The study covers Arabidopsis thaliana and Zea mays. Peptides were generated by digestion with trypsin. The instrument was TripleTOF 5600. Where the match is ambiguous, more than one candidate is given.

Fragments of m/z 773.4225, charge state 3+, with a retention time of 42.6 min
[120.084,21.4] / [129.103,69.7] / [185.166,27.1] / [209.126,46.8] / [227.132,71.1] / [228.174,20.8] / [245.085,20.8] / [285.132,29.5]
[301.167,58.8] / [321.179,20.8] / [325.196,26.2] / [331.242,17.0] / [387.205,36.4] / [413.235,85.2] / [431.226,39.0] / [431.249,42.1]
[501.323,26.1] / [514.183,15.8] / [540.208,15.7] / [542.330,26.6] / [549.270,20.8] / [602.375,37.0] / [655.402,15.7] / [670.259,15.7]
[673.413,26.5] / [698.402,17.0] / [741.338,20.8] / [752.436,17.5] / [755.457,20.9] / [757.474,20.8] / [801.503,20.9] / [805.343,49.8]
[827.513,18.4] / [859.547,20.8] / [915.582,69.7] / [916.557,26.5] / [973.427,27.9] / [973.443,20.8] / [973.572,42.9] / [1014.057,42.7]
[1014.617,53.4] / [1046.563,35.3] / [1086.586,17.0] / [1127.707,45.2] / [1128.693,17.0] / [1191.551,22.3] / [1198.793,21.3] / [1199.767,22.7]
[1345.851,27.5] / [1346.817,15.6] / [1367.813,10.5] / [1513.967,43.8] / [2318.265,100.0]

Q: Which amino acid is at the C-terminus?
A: Lysine (K)

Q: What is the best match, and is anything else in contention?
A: VKDEEGM(+15.99)PAFALVNKATGLAIK (confidence 99%)

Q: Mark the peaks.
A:
m/z 120.084: immonium F
m/z 129.103: y1-H2O
m/z 228.174: b2
m/z 325.196: b3-H2O
m/z 331.242: y3
m/z 387.205: internal-PAFA
m/z 501.323: y5
m/z 602.375: y6
m/z 655.402: y7-H2O
m/z 673.413: y7
m/z 757.474: y15^2+
m/z 801.503: y8
m/z 805.343: b7
m/z 915.582: y9
m/z 973.427: b9
m/z 1014.617: y10
m/z 1086.586: b21^2+
m/z 1127.707: y11
m/z 1128.693: y11 isotope
m/z 1191.551: b11
m/z 1198.793: y12
m/z 1345.851: y13
m/z 1513.967: y15
m/z 2318.265: precursor

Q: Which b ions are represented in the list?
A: b2, b7, b9, b11 and b21.

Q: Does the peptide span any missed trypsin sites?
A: 2 left uncut: after K2 and K15.

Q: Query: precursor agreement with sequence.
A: The calculated m/z comes out at 773.4190, for an error of +4.5 ppm.